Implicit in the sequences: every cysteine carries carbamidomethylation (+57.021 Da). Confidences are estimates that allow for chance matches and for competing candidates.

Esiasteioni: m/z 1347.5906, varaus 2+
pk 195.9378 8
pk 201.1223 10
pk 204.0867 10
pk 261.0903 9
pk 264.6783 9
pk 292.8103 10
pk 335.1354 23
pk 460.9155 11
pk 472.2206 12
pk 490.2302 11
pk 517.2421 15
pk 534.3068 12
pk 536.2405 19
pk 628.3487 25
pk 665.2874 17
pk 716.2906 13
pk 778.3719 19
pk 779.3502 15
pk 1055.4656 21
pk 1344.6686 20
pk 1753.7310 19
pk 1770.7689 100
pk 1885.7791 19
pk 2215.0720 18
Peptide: SLNGYQFNPCLTEDNYLEMEEK
Estimated probability: 0.90
PTMs: only the fixed ones
Chemical formula: C116H172N28O42S2
Calculated monoisotopic mass: 2693.1625 Da
Precursor error: +1.5 ppm
Matched intensity: 62%
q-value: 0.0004
Neutral mass: 2693.167 Da
Residues the ladder does not order: S1-L2, N3-N8, P9-D14, M19-K22
Peak identities: y14 = 1770.7689, int NGY = 335.1354, y8 = 1055.4656, b15 = 1753.7310, y6 = 778.3719, y4 = 536.2405, y5 = 665.2874, b5-H2O = 517.2421, int PCLTED = 716.2906, int PCLT = 472.2206, b2 = 201.1223, int EM = 261.0903

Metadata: Proteins were proteolysed with trypsin. Fragmentation was carried out by HCD.